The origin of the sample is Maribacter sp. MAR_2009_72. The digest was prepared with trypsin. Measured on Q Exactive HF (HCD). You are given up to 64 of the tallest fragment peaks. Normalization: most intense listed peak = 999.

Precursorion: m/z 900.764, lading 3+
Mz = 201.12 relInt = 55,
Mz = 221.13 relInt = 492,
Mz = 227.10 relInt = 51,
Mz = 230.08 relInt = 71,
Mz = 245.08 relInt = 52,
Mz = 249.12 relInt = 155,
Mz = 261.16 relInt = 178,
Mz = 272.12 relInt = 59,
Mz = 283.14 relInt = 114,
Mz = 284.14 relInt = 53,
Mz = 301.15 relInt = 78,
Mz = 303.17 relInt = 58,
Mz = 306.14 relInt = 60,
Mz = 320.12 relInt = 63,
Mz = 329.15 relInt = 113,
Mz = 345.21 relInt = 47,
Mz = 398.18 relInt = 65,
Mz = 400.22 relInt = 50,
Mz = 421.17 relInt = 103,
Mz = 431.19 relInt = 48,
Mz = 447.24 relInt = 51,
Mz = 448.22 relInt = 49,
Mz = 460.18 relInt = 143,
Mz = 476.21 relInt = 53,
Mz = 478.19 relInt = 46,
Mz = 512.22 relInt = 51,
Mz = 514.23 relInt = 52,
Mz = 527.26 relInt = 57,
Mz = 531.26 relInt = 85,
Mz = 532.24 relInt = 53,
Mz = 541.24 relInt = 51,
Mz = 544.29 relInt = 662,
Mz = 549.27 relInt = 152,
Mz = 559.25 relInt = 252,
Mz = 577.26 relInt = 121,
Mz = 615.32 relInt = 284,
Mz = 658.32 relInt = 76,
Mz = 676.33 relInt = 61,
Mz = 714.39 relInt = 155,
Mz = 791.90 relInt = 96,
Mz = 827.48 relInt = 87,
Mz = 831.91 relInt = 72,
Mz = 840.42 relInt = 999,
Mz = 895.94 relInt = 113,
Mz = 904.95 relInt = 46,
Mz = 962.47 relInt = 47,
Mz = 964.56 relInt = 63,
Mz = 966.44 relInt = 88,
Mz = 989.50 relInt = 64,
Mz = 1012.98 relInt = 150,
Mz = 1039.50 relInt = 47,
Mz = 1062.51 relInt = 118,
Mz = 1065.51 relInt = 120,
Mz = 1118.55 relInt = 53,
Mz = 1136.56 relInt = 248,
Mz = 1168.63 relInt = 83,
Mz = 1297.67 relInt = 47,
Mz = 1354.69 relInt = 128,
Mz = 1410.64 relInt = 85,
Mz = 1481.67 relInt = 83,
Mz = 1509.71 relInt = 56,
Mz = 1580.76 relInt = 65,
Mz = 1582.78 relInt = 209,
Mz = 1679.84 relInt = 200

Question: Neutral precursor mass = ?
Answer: Taking the proton mass 1.00728 off the m/z and then multiplying by 3 gives 2699.270 Da.

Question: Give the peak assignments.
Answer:
261.16  y2 +NK
447.24  y3 +W
544.29  y4 +P
615.32  y5 +A
714.39  y6 +V
827.48  y7 +L
1168.63  y10 +GFH
1297.67  y11 +E
1354.69  y12 +G
1582.78  y14 +PM
791.90  y14(2+)
1679.84  y15 +P
840.42  y15(2+)
904.95  y16(2+) +E
1012.98  y18(2+) +TD
1062.51  y19(2+) +V
249.12  b2 +TF
306.14  b3 +G
421.17  b4 +D
478.19  b5 +G
577.26  b6 +V
676.33  b7 +V
527.26  y4-17
831.91  y15-17(2+)
895.94  y16-18(2+)
460.18  b5-18
559.25  b6-18
658.32  b7-18
221.13  a2
549.27  a6
201.12  int VT
227.10  int EP
230.08  int GDG
245.08  int DE
272.12  int DGV
284.14  int PW
320.12  int FGD
329.15  int GDGV
398.18  int PWN
512.22  int PPMGE

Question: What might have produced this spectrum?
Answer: TFGDGVVTDEPPMGEGFHLVAPWNK (99%)

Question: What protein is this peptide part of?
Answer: Prohibitin family protein (V1I91_07805, A0ABU7IT61, Maribacter cobaltidurans), residues 40 to 64.

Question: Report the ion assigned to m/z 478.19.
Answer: m/z 478.19: b5, the first 5 residues (TFGDG), charge 1+.

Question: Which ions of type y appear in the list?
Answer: y2, y3, y4, y5, y6, y7, y10, y11, y12, y14, y15, y16, y18 and y19.

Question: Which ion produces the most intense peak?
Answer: At m/z 840.42 the ion is y15(2+), which denotes the last 15 residues (PPMGEGFHLVAPWNK), charge 2+.